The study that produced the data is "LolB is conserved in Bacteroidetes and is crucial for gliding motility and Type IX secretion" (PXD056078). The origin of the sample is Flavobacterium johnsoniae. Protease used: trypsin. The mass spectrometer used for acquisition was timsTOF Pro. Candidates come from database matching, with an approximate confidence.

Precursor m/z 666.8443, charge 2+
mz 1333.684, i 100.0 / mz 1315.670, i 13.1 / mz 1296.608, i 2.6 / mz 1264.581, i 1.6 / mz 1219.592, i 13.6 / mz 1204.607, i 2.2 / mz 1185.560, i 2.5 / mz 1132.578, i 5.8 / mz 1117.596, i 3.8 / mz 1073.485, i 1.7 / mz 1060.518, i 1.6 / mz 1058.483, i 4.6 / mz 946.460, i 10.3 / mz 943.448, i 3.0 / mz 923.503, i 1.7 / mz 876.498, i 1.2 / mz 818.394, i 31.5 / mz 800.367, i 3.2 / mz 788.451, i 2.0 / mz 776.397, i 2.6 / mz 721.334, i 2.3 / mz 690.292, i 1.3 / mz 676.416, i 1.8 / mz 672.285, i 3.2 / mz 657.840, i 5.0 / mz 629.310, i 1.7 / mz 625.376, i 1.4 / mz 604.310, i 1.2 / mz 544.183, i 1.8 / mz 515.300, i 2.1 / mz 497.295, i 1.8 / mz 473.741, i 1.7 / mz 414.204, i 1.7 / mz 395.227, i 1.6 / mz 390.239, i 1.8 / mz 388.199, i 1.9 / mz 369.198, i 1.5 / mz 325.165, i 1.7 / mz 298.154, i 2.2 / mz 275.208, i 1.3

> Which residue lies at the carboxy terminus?
Lysine (K).

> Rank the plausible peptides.
LSWKPESDDKK
Estimated confidence: 99%

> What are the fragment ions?
  275.208 y2
  369.198 b3-H2O
  390.239 y3
  473.741 y8 2+
  497.295 b4-H2O
  515.300 b4
  657.840 prec-H2O 2+
  672.285 int(PESDDK)
  721.334 y6
  800.367 y7-H2O
  818.394 y7
  943.448 b8
  1058.483 b9
  1132.578 y9
  1219.592 y10

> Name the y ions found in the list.
y2, y3, y6, y7, y8, y9 and y10.

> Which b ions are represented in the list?
b4, b8 and b9.

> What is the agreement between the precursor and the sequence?
Theoretical m/z 666.8433; mass error +1.4 ppm.